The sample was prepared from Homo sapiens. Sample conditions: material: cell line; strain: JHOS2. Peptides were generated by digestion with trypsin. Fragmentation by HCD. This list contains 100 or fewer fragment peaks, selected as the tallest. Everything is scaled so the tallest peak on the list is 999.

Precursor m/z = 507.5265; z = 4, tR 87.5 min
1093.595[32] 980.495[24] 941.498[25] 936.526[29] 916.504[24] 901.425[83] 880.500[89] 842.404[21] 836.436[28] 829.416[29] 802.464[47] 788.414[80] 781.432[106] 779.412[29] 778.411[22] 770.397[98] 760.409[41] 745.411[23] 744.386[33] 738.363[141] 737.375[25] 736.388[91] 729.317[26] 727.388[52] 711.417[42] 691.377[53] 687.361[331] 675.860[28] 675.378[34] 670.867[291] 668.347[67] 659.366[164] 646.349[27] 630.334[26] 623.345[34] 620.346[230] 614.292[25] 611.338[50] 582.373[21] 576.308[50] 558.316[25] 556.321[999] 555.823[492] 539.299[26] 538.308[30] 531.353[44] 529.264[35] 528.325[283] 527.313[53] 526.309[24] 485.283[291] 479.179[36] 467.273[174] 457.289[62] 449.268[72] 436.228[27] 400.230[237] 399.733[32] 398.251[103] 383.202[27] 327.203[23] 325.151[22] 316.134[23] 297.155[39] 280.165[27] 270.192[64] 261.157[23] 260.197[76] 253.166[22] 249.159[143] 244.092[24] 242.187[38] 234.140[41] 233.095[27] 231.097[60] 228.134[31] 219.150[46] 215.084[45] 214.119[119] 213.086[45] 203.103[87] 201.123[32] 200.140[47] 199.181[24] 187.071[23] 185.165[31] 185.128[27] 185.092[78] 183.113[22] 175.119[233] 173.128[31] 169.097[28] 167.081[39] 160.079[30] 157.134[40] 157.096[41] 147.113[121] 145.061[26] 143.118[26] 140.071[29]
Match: RLQSAMTEGGVVLREPQR 0.99
Chemical formula: C84H147N29O27S
Monoisotopic mass: 2026.0742 Da
Precursor mass error: +1.3 ppm
Intensity explained: 70%
Bond coverage: 12 of 17
Source protein: Large ribosomal subunit protein uL18m (MRPL18, Q9H0U6)
Protein positions: 160-177
Precursor neutral mass: 2026.077 Da
Residues the ladder does not order: R1-L2, G10-V11, L13-E15, P16-Q17
Ion assignments: {"int. GV": 157.10, "y1": 175.12, "int. EG": 187.07, "int. TE-CO": 203.10, "int. TE-H2O": 213.09, "int. GGV": 214.12, "int. MT-H2O": 215.08, "int. TE": 231.10, "int. MT": 233.10, "b4-H2O^2+": 234.14, "int. EGG": 244.09, "b2-NH3": 253.17, "b2": 270.19, "y3-NH3": 383.20, "b3": 398.25, "y6^2+": 399.73, "y3": 400.23, "y7^2+": 449.27, "a4": 457.29, "b4-H2O": 467.27, "b4": 485.28, "y9^2+": 527.31, "a5": 528.33, "b5-H2O": 538.31, "b5-NH3": 539.30, "y10^2+": 555.82, "b5": 556.32, "y11-H2O^2+": 611.34, "y11^2+": 620.35, "a6": 659.37, "y5-NH3": 668.35, "y12^2+": 670.87, "b6": 687.36, "y13-H2O^2+": 727.39, "y13^2+": 736.39, "a7": 760.41, "b7-H2O": 770.40, "y6-NH3": 781.43, "b7": 788.41, "y7-NH3": 880.50}